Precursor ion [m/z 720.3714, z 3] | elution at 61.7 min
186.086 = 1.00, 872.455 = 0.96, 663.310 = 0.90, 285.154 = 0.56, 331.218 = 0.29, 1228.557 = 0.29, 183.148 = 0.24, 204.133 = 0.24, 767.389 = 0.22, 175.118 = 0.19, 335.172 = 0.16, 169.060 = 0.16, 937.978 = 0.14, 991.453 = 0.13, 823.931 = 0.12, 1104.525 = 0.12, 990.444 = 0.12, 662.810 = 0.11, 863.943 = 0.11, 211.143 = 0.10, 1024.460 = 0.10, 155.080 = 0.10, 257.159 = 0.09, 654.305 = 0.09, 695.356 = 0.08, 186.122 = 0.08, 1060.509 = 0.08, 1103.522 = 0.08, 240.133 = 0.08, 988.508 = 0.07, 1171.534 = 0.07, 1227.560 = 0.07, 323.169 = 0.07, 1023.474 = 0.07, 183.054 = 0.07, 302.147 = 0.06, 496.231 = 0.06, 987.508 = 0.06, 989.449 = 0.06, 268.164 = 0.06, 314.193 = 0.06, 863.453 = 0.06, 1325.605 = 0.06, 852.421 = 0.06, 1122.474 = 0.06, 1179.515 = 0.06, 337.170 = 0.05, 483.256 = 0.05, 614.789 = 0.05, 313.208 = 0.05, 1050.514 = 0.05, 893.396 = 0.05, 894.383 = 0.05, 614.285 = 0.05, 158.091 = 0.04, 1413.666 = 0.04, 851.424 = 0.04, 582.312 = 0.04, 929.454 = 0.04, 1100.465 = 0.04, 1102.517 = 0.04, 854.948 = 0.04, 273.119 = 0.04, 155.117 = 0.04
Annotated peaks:
  175.12 y1
  331.22 y2
  695.36 y13^2
  767.39 y15^2
  823.93 y16^2
  872.46 y17^2
  937.98 y18^2
  987.51 y19^2
  186.09 b2
  285.15 b3
  313.21 y2-18
  314.19 y2-17
  1060.51 y9-17
  863.45 y17-18^2
  863.94 y17-17^2
  169.06 b2-17
  158.09 a2
  257.16 a3
  183.15 internal PL-28
  211.14 internal PL
  268.16 internal PLG
  273.12 internal GSGA
  483.26 internal PLGSGA
Best hit: ANVMPLGSGALAGSNYPIDRR (prob. 90%)
Mods: none | Elemental formula: C92H151N29O29S | Calculated monoisotopic mass: 2158.0953 Da | Error: -1.4 ppm | Explained intensity: 54% | Backbone bonds with an ion: 8 of 20 | Protein match: Argininosuccinate lyase (argH, A0A0K2G7A4) | Position in protein: 202-222 | Taxon: Nitrospira moscoviensis | Precursor neutral mass: 2158.092 Da

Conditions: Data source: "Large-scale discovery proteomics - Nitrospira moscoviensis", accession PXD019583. The origin of the sample is Nitrospira moscoviensis. Conditions of this sample: run type: fraction series; strain: M-1; genome: NZ_CP011801.1; material: cells; medium: NOB mineral salts medium with nitrite; setting: membrane bioreactor, steady state; extract: soluble protein fraction, high pH reversed-phase fractionated; fraction: high pH fraction 6. Peptides were produced with trypsin as the protease. Data were collected on Q Exactive.